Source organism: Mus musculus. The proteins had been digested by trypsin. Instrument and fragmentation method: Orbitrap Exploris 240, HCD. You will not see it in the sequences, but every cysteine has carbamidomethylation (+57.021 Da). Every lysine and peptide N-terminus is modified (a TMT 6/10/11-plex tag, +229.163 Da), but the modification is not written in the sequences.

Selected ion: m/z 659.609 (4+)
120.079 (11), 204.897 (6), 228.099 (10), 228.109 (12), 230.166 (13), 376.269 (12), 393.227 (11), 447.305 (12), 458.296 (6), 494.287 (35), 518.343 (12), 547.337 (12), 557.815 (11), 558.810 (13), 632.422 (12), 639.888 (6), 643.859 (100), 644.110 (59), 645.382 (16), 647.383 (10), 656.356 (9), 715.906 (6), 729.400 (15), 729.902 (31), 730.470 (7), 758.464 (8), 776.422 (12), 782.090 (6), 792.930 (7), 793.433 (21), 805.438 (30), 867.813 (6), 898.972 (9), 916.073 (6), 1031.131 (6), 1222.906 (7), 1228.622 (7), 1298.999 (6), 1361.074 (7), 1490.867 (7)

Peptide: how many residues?
It has 18 residues.

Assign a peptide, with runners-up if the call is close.
YLRIPDEIIDM(+15.99)VREEAAK
How sure: 99%
Close rivals: none

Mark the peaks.
230.166 (intact tag); 376.269 (y1); 393.227 (b1); 447.305 (y2); 494.287 (b6^2+); 518.343 (y3); 558.810 (b7^2+); 645.382 (b3-NH3); 647.383 (y4); 729.400 (b10^2+); 758.464 (b4-NH3); 776.422 (y5)

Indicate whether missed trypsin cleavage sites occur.
2, on the C-terminal side of R3 and R13.

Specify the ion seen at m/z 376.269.
m/z 376.269 corresponds to y1, i.e. the last residue (K), charge 1+.